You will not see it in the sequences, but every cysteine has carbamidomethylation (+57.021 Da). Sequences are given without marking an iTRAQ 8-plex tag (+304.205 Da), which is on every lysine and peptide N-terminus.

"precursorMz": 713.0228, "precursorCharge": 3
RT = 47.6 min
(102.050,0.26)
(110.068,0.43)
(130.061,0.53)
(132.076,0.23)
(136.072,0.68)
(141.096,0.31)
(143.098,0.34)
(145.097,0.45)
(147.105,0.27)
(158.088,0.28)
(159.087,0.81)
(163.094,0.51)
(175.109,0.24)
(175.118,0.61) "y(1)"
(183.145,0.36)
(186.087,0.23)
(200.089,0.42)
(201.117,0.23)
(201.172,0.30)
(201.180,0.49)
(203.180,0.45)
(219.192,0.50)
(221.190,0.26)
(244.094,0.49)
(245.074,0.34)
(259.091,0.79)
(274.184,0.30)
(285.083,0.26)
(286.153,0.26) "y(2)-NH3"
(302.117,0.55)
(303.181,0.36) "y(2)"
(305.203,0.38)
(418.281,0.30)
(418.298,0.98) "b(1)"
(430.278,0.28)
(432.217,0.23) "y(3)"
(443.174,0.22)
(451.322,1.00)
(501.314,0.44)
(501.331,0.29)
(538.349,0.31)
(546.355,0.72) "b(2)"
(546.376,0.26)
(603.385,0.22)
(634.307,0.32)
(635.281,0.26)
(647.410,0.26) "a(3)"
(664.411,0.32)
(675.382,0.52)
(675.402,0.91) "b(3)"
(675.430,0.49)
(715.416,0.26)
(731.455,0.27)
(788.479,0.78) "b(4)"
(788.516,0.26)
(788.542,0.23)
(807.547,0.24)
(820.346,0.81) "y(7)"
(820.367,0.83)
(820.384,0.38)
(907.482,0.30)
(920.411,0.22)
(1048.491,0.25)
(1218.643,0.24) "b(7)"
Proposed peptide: LQEIWDEVGESDEQR - 99%
Molecular formula: C84[13C]7H141N24[15N]O34
Precursor mass error: +8.8 ppm
Matched intensity: 23%
Backbone bonds with an ion: 9 of 14
Stretches of unproven order: W5-E7, G9-D12

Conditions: Sample origin: Arachis hypogaea. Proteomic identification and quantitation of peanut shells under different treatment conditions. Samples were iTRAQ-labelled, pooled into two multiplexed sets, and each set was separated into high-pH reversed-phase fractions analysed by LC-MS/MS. Proteolysis: trypsin. The data come from TripleTOF 5600.